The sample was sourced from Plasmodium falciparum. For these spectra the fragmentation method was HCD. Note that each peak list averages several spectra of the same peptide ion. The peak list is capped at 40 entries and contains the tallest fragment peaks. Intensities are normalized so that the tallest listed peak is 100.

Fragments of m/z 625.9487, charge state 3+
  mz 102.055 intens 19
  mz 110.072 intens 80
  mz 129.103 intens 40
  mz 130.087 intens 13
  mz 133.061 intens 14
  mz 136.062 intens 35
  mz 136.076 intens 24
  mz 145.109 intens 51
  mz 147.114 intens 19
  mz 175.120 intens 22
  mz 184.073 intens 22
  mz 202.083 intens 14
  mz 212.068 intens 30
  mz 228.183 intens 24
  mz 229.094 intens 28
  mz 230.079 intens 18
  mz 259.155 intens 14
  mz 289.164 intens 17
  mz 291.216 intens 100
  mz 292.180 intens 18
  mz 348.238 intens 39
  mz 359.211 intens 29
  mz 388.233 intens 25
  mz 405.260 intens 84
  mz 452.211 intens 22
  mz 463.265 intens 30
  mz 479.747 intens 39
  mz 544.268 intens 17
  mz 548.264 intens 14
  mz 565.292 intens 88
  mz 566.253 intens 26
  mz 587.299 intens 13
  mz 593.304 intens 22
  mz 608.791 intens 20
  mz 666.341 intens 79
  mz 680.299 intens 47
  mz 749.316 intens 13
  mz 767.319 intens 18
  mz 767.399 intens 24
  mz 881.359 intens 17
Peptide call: (itraq4)-FC(cam)NNSNNNTTC(cam)NK(itraq4)
Reliability: near certain
Calculated monoisotopic mass: 1874.8243 Da
Intensity explained: 50%
Bonds covered: 8 of 12
Residues the ladder does not order: S5-T9
Matched peaks: 145.109 [tag ion], 184.073 [int(NS-H2O)], 202.083 [int(NS)], 229.094 [int(NN)], 291.216 [y1], 292.180 [b1], 388.233 [y2-NH3], 405.260 [y2], 452.211 [b2], 548.264 [y3-NH3], 565.292 [y3], 566.253 [b3], 666.341 [y4], 680.299 [b4], 749.316 [b5-H2O]